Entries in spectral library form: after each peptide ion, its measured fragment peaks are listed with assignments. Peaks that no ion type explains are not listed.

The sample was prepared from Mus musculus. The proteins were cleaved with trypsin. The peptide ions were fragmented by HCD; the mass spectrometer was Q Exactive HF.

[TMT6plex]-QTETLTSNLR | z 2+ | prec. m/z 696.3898
158.092[18%] y1-NH3
175.119[43%] y1
230.170[100%] tag ion
271.176[5%] y2-NH3
288.203[3%] y2
330.234[13%] a1
358.229[13%] b1
385.220[7%] y3-NH3
459.277[4%] b2
588.320[18%] b3
671.358[8%] b4-H2O
689.367[24%] b4
802.450[8%] b5
804.456[8%] y7
885.486[2%] b6-H2O
933.502[3%] y8
972.518[3%] b7-H2O
990.527[4%] b7
1034.547[5%] y9
Reliability: 99%

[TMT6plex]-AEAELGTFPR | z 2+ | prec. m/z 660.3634
120.081[42%] imm(F)
158.092[14%] y1-NH3
175.119[29%] y1
230.170[100%] tag ion
255.145[44%] y2-NH3
272.172[16%] y2
273.212[22%] a1
301.207[26%] b1
402.255[4%] a2
419.241[6%] y3
430.250[19%] b2
501.286[16%] b3
577.310[8%] y5
630.330[47%] b4
690.394[8%] y6
743.415[9%] b5
800.436[36%] b6
873.486[5%] a7
883.475[6%] b7-H2O
890.472[9%] y8
901.482[8%] b7
1030.537[4%] b8-H2O
Reliability: 99%

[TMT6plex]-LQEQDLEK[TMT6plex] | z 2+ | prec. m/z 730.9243
230.170[100%] tag ion
315.259[13%] a1
343.254[23%] b1
376.276[24%] y1
443.318[3%] a2
471.313[18%] b2
505.318[10%] y2
572.361[8%] a3
600.356[15%] b3
618.403[19%] y3
700.420[2%] a4
728.413[4%] b4
733.429[6%] y4
826.414[1%] b5-NH3
843.441[28%] b5
861.488[5%] y5
928.529[1%] a6
939.500[1%] b6-NH3
956.525[5%] b6
990.530[4%] y6
1085.566[4%] b7
1100.586[1%] y7-H2O
1101.564[2%] y7-NH3
1118.590[1%] y7
1119.588[1%] y7 isotope
Reliability: 99%

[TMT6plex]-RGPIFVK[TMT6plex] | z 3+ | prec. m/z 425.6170
120.081[100%] imm(F)
193.639[11%] b1++
222.150[4%] b2++
230.170[50%] tag ion
376.275[79%] y1
386.272[5%] b1
400.752[4%] b5++
475.344[55%] y2
523.319[5%] b3-NH3
622.412[36%] y3
625.436[14%] a4
636.403[35%] b4-NH3
653.430[6%] b4
772.504[14%] a5
783.471[6%] b5-NH3
800.499[6%] b5
871.572[5%] a6
899.565[4%] b6
Reliability: 98%

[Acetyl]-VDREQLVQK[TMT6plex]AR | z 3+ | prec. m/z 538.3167
142.086[31%] b1
158.093[19%] y1-NH3
175.119[90%] y1
230.114[8%] int EQ-CO
230.170[100%] tag ion
240.098[7%] int EQ-H2O
246.156[10%] y2
258.109[7%] int EQ
385.220[8%] a3
401.178[6%] int DRE
413.214[21%] b3
415.775[6%] y5++
452.947[10%] y9+++
472.316[8%] y6++
486.324[12%] int QK[TMT6plex]
514.263[14%] a4
525.231[13%] b4-NH3
529.237[10%] int DREQ
536.347[9%] y7++
542.257[22%] b4
557.361[6%] int QK[TMT6plex]A
586.388[11%] y3-NH3
600.870[8%] y8++
642.320[16%] a5
670.316[54%] b5
670.402[13%] y9-NH3++
714.447[16%] y4-NH3
731.473[9%] y4
755.405[41%] a6
783.400[33%] b6
813.514[7%] y5-NH3
830.544[10%] y5
854.474[13%] a7
882.469[13%] b7
982.533[8%] a8
1010.526[10%] b8
Reliability: 99%